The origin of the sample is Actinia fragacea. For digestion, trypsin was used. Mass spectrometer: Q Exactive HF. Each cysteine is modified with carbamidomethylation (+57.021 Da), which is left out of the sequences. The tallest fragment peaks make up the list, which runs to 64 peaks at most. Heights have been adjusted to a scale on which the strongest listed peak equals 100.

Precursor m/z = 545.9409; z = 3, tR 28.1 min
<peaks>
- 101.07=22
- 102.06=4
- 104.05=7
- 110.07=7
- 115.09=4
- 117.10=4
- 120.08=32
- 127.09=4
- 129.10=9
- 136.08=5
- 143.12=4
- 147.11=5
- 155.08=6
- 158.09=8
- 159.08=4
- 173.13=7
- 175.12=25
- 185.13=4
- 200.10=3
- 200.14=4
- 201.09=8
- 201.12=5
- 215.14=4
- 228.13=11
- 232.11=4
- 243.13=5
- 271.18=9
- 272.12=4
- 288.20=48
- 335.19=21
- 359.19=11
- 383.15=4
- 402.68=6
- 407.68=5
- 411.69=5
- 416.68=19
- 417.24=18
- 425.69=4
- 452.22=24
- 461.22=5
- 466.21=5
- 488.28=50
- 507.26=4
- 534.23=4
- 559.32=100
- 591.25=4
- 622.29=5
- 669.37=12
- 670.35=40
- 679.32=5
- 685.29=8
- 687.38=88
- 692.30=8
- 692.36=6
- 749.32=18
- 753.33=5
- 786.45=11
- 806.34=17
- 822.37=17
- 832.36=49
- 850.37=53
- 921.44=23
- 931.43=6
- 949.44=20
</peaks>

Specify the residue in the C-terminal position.
Arginine, written R.

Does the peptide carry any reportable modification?
No.

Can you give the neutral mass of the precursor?
The value is 1634.801 Da, the product of (m/z − 1.00728) and 3.

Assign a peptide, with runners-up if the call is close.
FDRDGTGTVQAAELR [99%]

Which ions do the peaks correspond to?
101.07: immonium Q
102.06: immonium E
120.08: immonium F
158.09: y1-17
159.08: internal GT
173.13: internal TV-28
175.12: y1
200.10: internal QA
200.14: internal VQ-28
201.09: internal AE
201.12: internal TV
215.14: internal EL-28
228.13: internal VQ
243.13: internal EL
271.18: y2-17
272.12: internal AAE
288.20: y2
335.19: y6-18^2+
359.19: internal TGTV
416.68: b8-18^2+
417.24: y3
425.69: b8^2+
466.21: b9-18^2+
488.28: y4
534.23: b4
559.32: y5
591.25: b5
669.37: y6-18
670.35: y6-17
687.38: y6
692.30: b6
749.32: b7
786.45: y7
822.37: a8
832.36: b8-18
850.37: b8
921.44: a9
931.43: b9-18
949.44: b9